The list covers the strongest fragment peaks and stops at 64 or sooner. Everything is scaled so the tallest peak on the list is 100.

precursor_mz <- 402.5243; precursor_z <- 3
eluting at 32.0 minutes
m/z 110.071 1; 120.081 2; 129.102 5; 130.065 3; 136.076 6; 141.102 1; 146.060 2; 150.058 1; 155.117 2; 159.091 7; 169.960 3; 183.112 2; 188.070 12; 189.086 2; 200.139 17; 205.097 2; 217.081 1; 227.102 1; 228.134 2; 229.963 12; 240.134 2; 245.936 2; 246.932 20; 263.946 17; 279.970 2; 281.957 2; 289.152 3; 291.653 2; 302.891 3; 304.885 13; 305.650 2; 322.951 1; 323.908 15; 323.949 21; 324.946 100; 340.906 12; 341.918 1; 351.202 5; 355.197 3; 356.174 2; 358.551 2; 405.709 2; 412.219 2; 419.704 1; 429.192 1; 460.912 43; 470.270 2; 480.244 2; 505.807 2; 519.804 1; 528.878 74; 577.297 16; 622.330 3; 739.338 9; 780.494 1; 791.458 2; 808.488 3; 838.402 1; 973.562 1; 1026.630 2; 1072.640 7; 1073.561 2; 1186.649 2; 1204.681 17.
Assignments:
y1 205.097
b2 217.081
b5²⁺ 305.650
b6 739.338
b7 838.402
b7²⁺ 419.704
a2 189.086
imm H 110.071
imm Y 136.076
imm W 159.091
Putative peptide: SEKQHEVYW
Certainty: very likely, 90%
Calculated monoisotopic mass: 1204.5513 Da
Error: -0.2 ppm
Explained intensity: 7%
Bonds covered: 5 of 8
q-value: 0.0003
Protein match: Semaphorin-4D (SEMA4D, Q92854)
Species: Homo sapiens
Observed mass: 1204.551 Da
Order taken from the database: S1-E2, K3-H5

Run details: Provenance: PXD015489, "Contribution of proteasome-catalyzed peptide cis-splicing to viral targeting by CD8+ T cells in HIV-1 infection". Taxon: Homo sapiens. Sample details: strain: C8166; material: T cell line cells; treatment: HIV-1 IIIB infection; extract: HLA class I-bound peptides (W6/32 immunoprecipitation). Prep note: protease digestion skipped. Tandem mass spectra were obtained on Orbitrap Fusion Lumos.